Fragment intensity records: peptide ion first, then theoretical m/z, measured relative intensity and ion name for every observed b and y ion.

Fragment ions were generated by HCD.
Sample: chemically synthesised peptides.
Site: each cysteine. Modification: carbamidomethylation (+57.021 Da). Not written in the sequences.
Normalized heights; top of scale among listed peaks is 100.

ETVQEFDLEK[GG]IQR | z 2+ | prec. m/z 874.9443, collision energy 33
175.12 17 y1
231.10 18 b2
303.18 25 y2
330.17 6 b3
416.26 22 y3
458.22 8 b4
587.27 8 b5
658.40 37 y4
787.44 39 y5
900.53 50 y6
1015.55 68 y7
1162.62 100 y8
1291.66 73 y9
1419.72 33 y10
1518.79 5 y11

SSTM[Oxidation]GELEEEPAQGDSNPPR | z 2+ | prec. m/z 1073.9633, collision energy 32
175.12 7 y1
272.17 5 y2
276.12 2 b3
369.22 41 y3
423.15 4 b4
480.18 2 b5
483.27 5 y4
570.30 22 y5
609.22 8 b6
685.33 4 y6
722.30 4 b7
742.35 23 y7
851.35 3 b8
870.41 9 y8
941.44 5 y9
980.39 4 b9
1038.50 100 y10
1109.43 3 b10
1167.54 24 y11
1296.58 25 y12
1425.62 21 y13
1538.71 15 y14
1667.75 1 y15
1724.77 6 y16

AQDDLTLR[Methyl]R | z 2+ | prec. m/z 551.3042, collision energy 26
175.12 27 y1
200.10 14 b2
315.13 3 b3
336.73 100 y5²⁺
345.24 1 y2
394.24 95 y6²⁺
430.16 5 b4
451.76 16 y7²⁺
458.32 1 y3
515.79 5 y8²⁺
559.37 3 y4
672.45 6 y5
902.51 5 y7
927.49 18 b8

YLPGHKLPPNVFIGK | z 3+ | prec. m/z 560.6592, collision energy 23
204.13 1 y2
277.15 19 b2
405.24 1 b7²⁺
436.26 15 y8²⁺
625.37 3 y11²⁺
653.89 3 y12²⁺
702.41 100 y13²⁺
758.95 1 y14²⁺
774.45 3 y7
809.47 3 b7
871.50 9 y8
984.59 2 y9

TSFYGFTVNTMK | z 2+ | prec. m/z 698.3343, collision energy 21
147.11 5 y1
189.09 19 b2
278.15 3 y2
336.16 33 b3
379.20 5 y3
493.24 14 y4
499.22 20 b4
530.76 4 y9²⁺
556.24 6 b5
592.31 10 y5
604.29 59 y10²⁺
647.81 5 y11²⁺
693.36 31 y6
703.31 6 b6
804.36 2 b7
840.43 26 y7
897.45 100 y8
903.42 2 b8
1017.47 2 b9
1060.51 65 y9
1118.52 1 b10
1207.58 22 y10
1294.61 2 y11

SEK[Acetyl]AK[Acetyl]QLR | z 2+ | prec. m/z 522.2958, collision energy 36
175.12 17 y1
288.20 7 y2
387.19 2 b3
416.26 15 y3
458.22 6 b4
586.37 37 y4
628.33 2 b5
657.40 100 y5